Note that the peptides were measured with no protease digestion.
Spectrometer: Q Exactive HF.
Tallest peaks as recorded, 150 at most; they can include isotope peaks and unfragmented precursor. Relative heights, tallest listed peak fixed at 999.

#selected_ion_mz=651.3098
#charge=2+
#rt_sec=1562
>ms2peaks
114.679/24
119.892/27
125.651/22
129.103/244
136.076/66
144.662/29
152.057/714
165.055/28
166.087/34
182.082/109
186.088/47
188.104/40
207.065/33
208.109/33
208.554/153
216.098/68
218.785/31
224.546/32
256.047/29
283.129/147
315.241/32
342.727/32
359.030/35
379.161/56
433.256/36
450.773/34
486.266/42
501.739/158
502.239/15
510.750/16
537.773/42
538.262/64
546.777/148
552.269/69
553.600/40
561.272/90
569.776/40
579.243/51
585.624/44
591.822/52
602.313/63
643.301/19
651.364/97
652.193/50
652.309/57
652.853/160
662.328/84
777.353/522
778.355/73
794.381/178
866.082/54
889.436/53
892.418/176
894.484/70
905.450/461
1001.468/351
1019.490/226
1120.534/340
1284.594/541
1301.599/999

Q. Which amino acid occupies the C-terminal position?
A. Tyrosine, written Y.

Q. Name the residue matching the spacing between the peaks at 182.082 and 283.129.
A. A residue mass of 101.048, that of threonine (T), matches the observed gap of 101.047.

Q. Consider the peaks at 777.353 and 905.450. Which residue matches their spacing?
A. Difference 128.097, in line with lysine (K) (residue mass 128.095).

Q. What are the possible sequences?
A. RIYNDDKNTY (0.99)

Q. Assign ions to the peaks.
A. 136.076 immonium Y, 182.082 y1, 283.129 y2, 379.161 y3-H2O, 433.256 b3, 501.739 b8-NH3 2+, 502.239 b8-NH3 2+ isotope, 662.328 b5, 777.353 b6, 778.355 b6 isotope, 905.450 b7, 1019.490 b8, 1120.534 b9

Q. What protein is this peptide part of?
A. Splicing factor 3B subunit 1 (SF3B1, O75533), residues 1286 to 1295.

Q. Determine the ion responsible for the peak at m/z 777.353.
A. The peak at m/z 777.353 is assigned to b6, which represents the first 6 residues (RIYNDD), charge 1+.

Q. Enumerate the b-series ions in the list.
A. b3, b5, b6, b7, b8 and b9.